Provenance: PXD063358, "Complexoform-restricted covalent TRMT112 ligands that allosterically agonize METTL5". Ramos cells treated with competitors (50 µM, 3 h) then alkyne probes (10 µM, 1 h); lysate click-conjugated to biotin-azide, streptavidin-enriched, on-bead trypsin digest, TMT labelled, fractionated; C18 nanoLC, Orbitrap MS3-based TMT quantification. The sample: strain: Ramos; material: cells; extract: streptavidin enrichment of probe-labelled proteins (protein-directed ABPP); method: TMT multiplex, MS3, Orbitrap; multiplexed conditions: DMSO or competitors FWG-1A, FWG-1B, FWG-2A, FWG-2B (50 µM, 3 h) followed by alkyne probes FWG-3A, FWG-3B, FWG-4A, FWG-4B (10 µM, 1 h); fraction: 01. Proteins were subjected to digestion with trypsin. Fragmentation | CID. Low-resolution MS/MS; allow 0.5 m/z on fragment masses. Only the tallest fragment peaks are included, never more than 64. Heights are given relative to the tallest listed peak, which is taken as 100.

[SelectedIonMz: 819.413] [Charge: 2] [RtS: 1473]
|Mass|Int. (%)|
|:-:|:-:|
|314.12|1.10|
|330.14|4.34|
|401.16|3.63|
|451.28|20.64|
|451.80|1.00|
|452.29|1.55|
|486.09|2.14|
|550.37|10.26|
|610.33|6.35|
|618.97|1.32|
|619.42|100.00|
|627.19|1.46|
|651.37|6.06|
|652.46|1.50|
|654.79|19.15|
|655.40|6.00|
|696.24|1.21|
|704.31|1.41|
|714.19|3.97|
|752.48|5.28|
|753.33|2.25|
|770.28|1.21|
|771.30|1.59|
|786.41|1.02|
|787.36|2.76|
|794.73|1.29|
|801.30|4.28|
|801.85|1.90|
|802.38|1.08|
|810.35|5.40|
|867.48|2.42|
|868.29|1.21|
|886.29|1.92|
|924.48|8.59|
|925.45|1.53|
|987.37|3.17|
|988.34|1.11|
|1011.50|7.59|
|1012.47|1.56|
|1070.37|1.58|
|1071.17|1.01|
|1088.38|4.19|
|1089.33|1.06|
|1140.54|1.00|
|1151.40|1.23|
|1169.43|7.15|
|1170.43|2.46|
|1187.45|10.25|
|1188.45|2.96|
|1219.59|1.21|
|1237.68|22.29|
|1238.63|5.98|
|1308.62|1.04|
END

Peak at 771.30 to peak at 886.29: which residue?
The difference is 114.99, which corresponds to aspartate (D), residue mass 115.03.

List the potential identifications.
DDVAPESGDTTVK[+304.2071]
Reliability: 99%

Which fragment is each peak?
m/z 619.42: y9²⁺
m/z 1237.68: y9
m/z 451.28: y1
m/z 654.79: y10²⁺
m/z 550.37: y2
m/z 1187.45: b12
m/z 924.48: y6
m/z 1011.50: y7
m/z 1169.43: b12-H2O
m/z 651.37: y3
m/z 1238.63: y9+i
m/z 810.35: precursor-H2O²⁺
m/z 752.48: y4
m/z 330.14: b3
m/z 1088.38: b11
m/z 714.19: b7
m/z 401.16: b4
m/z 987.37: b10
m/z 1188.45: b12+i
m/z 1170.43: b12-H2O+i
m/z 867.48: y5
m/z 886.29: b9
m/z 771.30: b8
m/z 1012.47: y7+i
m/z 925.45: y6+i
m/z 652.46: y3+i
m/z 627.19: b6
m/z 988.34: b10+i
m/z 1089.33: b11+i

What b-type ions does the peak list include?
b3, b4, b6, b7, b8, b9, b10, b11 and b12.